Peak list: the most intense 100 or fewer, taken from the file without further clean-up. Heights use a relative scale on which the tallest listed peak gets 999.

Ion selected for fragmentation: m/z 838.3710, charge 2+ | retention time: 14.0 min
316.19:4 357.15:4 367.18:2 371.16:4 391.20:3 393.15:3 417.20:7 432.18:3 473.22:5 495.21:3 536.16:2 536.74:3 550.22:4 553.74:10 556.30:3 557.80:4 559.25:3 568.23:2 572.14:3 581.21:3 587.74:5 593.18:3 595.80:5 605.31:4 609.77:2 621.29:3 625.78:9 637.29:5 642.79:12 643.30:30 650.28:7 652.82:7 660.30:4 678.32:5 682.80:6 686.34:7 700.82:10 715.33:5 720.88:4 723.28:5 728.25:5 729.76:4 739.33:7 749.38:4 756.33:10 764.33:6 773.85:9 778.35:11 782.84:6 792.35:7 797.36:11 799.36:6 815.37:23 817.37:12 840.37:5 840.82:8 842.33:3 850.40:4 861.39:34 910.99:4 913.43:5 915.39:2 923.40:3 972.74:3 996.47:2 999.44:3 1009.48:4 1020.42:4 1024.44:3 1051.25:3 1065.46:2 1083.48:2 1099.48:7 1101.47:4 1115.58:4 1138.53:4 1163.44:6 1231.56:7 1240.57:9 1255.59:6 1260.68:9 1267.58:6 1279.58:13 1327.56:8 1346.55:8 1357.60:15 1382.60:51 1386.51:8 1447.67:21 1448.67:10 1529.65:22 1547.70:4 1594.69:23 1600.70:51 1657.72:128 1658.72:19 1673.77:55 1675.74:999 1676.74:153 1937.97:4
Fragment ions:
y7	650.28
y9 +GG	764.33
y10 +P	861.39
y12 +TH	1099.48
y14 2+ +GK	642.79
y16 2+ +FD	773.85
b6	678.32
b7 +H	815.37
b13	1267.58
b14 +D	1382.60
b15 +F	1529.65
b16 +A	1600.70
b5-H2O	559.25
b6-H2O	660.30
b7-H2O	797.36
b11-NH3 2+	553.74
b13-NH3 2+	625.78
b14-H2O 2+	682.80
b15-H2O 2+	756.33
b16-NH3 2+	792.35
precursor	1675.74
precursor 13C	1676.74
Putative peptide: EFDGKTHPGGPGSDFAG (0.90)
Mods: none | Elemental formula: C73H102N20O26 | Calculated monoisotopic mass: 1674.7274 Da | Backbone bonds with an ion: 11 of 16 | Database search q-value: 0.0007 | Cleavage: one end was not made by the enzyme | Order not fixed by the main ion series: F2-D3, G4-K5, P11-S13

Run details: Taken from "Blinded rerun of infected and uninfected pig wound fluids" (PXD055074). Sample species: Sus scrofa domesticus. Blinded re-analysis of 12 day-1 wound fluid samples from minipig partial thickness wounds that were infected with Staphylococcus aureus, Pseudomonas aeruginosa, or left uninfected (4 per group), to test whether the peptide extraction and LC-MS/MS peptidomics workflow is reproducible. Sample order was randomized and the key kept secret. The digest was prepared with trypsin. MS/MS acquired on timsTOF HT.